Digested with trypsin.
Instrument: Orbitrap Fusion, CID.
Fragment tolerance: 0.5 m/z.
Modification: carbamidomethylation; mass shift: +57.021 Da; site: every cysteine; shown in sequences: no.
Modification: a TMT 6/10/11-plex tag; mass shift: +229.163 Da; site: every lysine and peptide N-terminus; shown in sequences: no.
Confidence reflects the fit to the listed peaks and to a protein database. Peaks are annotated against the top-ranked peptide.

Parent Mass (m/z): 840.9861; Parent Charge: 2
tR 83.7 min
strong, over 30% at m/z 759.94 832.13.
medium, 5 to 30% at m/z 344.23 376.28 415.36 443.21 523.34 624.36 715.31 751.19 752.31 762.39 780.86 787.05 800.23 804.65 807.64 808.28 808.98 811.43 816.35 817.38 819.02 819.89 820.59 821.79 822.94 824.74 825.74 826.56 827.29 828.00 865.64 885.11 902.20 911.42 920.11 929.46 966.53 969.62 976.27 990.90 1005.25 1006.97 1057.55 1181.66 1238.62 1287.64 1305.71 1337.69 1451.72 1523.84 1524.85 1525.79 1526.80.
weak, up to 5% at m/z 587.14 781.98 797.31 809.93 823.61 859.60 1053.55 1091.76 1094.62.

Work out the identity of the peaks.
344.23,b1
376.28,y1
415.36,a2
443.21,b2
523.34,y2
587.14,b4
624.36,y3
715.31,b5
752.31,y4
816.35,b6
817.38,b6 iso1
832.13,precursor-H2O++
911.42,b7-H2O
929.46,b7
966.53,y6
1057.55,b8
1094.62,y7
1181.66,y8
1238.62,y9
1287.64,b10-H2O
1305.71,b10
1337.69,y10

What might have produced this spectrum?
NVGSQTLQTFK [confident]

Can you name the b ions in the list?
b1, b2, b4, b5, b6, b7, b8 and b10.

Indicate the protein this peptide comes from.
Integrin alpha-IIb (ITGA2B, P08514), residues 109 to 119.

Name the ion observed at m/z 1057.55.
m/z 1057.55: b8, the first 8 residues (NVGSQTLQ), charge 1+.